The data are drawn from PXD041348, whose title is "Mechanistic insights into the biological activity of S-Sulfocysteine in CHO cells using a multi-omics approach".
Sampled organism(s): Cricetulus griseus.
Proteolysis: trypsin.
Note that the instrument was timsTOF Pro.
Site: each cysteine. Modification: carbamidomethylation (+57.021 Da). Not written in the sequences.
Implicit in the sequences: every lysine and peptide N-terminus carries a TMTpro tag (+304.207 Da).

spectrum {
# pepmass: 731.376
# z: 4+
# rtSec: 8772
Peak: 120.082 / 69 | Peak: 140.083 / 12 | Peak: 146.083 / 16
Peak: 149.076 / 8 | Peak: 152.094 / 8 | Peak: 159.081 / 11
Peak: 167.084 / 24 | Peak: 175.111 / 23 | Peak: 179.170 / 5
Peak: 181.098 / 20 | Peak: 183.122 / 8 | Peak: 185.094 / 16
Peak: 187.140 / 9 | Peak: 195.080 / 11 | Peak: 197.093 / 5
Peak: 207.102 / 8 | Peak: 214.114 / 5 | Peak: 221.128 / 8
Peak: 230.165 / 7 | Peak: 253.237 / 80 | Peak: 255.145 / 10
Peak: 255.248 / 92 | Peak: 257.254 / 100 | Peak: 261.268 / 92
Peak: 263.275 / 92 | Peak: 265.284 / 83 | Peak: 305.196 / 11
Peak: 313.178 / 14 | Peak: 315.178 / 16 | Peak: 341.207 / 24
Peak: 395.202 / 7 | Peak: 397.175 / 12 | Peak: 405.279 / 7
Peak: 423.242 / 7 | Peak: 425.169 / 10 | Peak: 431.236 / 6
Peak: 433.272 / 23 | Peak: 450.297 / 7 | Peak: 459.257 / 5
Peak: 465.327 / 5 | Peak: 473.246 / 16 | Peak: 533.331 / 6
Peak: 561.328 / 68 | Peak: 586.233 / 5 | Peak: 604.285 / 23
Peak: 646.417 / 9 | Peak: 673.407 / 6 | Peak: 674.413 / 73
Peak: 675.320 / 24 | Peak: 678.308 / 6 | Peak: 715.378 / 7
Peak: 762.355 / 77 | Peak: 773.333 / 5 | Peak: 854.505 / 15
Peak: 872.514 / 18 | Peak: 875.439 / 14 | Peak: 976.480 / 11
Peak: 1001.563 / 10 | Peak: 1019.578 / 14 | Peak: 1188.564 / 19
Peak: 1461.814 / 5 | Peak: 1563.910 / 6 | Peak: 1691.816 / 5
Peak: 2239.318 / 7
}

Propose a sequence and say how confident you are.
QQLPTFLQQMQSPDTLSAMSNPR (99%)

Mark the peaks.
  120.082 immonium F
  185.094 y3-NH3^2
  255.145 y2-NH3
  405.279 a1
  433.272 b1
  459.257 int(LPTF)
  473.246 y4
  533.331 a2
  561.328 b2
  604.285 y5
  646.417 a3
  674.413 b3
  675.320 y6
  715.378 int(PTFLQQ)
  762.355 y7
  854.505 b5-H2O
  872.514 b5
  875.439 y8
  976.480 y9
  1001.563 b6-H2O
  1019.578 b6
  1188.564 y11

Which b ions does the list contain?
b1, b2, b3, b5 and b6.

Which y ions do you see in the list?
y4, y5, y6, y7, y8, y9 and y11.